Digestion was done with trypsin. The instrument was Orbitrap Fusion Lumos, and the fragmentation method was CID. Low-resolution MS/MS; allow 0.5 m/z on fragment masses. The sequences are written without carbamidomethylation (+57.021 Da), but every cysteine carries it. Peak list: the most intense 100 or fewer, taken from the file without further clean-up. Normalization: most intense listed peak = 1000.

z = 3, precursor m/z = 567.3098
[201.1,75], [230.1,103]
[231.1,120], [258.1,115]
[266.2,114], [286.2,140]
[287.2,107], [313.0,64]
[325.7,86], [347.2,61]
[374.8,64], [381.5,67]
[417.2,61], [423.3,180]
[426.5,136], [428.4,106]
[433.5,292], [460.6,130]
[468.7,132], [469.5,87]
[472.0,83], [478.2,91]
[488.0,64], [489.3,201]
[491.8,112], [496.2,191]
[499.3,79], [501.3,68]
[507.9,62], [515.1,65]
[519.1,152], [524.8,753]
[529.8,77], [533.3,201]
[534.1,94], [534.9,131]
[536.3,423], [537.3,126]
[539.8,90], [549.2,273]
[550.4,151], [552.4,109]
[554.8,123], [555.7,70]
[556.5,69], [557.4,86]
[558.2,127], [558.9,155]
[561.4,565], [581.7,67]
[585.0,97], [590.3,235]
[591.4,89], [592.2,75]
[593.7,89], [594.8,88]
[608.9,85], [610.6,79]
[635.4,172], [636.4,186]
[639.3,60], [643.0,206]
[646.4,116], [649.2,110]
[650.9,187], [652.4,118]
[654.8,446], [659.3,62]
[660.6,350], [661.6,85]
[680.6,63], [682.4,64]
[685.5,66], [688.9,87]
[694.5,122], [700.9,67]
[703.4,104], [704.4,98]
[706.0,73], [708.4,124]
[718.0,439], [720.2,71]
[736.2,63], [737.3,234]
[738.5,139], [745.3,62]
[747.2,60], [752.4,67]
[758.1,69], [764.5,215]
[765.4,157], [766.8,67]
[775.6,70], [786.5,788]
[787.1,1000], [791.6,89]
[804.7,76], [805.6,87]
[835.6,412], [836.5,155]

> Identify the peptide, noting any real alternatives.
KHDDQLKAEVITFR - near certain, 99%

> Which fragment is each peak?
| m/z | ion |
|---|---|
| 266.2 | b2 |
| 423.3 | y3 |
| 433.5 | b7++ |
| 468.7 | b8++ |
| 478.2 | b4-H2O |
| 496.2 | b4 |
| 533.3 | b9++ |
| 536.3 | y4 |
| 537.3 | y4 iso1 |
| 561.4 | precursor-H2O+++ |
| 635.4 | y5 |
| 660.6 | y11++ |
| 718.0 | y12++ |
| 737.3 | b6 |
| 738.5 | b6 iso1 |
| 764.5 | y6 |
| 786.5 | y13++ |
| 835.6 | y7 |
| 836.5 | y7 iso1 |

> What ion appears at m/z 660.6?
Ion: y11++. m/z: 660.6. Corresponds to the last 11 residues (DQLKAEVITFR), charge 2+.